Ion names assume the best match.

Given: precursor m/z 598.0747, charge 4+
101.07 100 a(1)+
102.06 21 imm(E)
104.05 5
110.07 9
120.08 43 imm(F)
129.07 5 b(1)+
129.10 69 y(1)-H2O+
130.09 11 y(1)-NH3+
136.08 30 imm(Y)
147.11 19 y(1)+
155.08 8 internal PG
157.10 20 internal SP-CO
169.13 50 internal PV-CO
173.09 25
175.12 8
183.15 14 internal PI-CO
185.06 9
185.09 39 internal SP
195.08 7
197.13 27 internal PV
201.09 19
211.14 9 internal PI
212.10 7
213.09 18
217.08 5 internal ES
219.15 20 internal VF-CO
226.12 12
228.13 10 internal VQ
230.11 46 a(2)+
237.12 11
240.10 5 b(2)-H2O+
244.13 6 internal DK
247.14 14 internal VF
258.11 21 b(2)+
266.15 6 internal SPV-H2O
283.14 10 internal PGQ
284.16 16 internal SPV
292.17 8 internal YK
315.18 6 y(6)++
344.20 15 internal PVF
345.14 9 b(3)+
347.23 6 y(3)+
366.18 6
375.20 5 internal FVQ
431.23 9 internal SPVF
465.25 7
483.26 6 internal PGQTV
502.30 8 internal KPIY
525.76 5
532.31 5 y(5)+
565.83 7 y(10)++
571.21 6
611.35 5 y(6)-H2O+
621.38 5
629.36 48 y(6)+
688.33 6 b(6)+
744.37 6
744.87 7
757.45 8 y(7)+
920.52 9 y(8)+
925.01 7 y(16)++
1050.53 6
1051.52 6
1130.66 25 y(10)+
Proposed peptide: [+57.0215]-AESPVFVQTDKPIYKPGQTVK
Posterior probability: 0.65
Close rivals: AE[+57.0215]SPVFVQTDKPIYKPGQTVK (0.15)
Neutral mass: 2388.270 Da

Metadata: Organism of origin: Rattus norvegicus. Conditions of this sample: method: nanoLC-MS/MS, data-dependent acquisition, label-free. Protein cleavage by trypsin.